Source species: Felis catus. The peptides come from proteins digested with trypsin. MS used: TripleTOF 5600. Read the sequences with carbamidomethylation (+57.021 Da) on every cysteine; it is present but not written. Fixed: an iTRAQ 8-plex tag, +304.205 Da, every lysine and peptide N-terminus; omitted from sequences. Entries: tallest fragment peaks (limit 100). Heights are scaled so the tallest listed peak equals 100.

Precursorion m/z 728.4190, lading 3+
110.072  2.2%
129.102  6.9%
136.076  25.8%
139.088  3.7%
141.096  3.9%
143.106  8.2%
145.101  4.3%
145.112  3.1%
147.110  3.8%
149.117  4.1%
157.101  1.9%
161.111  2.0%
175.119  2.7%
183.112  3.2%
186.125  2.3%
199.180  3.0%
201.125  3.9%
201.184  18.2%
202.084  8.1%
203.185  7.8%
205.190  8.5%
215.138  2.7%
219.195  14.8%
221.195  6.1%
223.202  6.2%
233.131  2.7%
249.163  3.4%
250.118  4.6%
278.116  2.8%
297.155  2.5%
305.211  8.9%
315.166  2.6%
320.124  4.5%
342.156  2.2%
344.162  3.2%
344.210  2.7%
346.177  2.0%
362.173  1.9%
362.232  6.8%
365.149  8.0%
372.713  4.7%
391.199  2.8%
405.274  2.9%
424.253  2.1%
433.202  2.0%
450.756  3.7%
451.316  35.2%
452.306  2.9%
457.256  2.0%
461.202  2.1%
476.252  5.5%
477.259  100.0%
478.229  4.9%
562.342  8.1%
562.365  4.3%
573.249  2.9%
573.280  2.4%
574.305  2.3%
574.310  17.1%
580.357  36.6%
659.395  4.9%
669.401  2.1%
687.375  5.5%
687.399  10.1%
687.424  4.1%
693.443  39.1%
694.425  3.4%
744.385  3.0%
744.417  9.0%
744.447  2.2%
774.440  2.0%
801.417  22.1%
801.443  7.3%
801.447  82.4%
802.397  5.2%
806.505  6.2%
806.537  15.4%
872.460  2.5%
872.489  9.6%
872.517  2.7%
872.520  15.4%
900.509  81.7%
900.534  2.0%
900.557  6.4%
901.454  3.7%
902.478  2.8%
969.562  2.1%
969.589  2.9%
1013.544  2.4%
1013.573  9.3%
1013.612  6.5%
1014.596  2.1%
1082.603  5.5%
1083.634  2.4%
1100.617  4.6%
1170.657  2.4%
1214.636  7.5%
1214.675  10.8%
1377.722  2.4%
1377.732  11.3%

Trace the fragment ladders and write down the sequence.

The neutral mass is 2182.235 Da for the 3+ precursor at m/z 728.4190.

y series read C-terminus first; origin at water plus a proton (19.018):
y1 451.316: +432.298 = K(+304.21)
y2 580.357: +129.041 = E
y3 693.443: +113.086 = L/I
y4 806.537: +113.094 = L/I
y5 969.589: +163.052 = Y
y6 1083.634: +114.045 = N
y7 1170.657: +87.023 = S
Last y -> MH+ (whole peptide): 1012.59 = residues not identified by this step

b ladder (N-terminus first), start = proton (1.007):
b1 362.232: +361.225 = G with the terminal +304.21
b2 477.259: +115.027 = D
b3 574.310: +97.051 = P
b4 687.399: +113.089 = L/I
b5 744.417: +57.018 = G
b6 801.443: +57.026 = G
b7 900.509: +99.066 = V
b8 1013.612: +113.103 = L/I
b10 1214.675: +201.063 = tentatively N + S, order unknown
b11 1377.732: +163.057 = Y

The peptide in the match is GDPLGGVISNYLLEK, at 2182.246 Da by calculation. The ladders do not distinguish L from I.

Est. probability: 0.99
Annotated peaks: 477.259 b2 | 900.509 b7 | 693.443 y3 | 580.357 y2 | 451.316 y1 | 136.076 imm(Y) | 574.310 b3 | 806.537 y4 | 1377.732 b11 | 1214.675 b10 | 687.399 b4 | 744.417 b5 | 305.211 intact tag | 562.342 y2-H2O | 202.084 int. SN | 801.443 b6 | 362.232 b1 | 1013.612 b8 | 1082.603 b9-H2O | 478.229 int. ISNY | 1100.617 b9 | 969.589 y5 | 391.199 int. NYL | 872.517 a7 | 315.166 int. ISN | 297.155 int. ISN-H2O | 1170.657 y7 | 1083.634 y6 | 424.253 int. PLGGV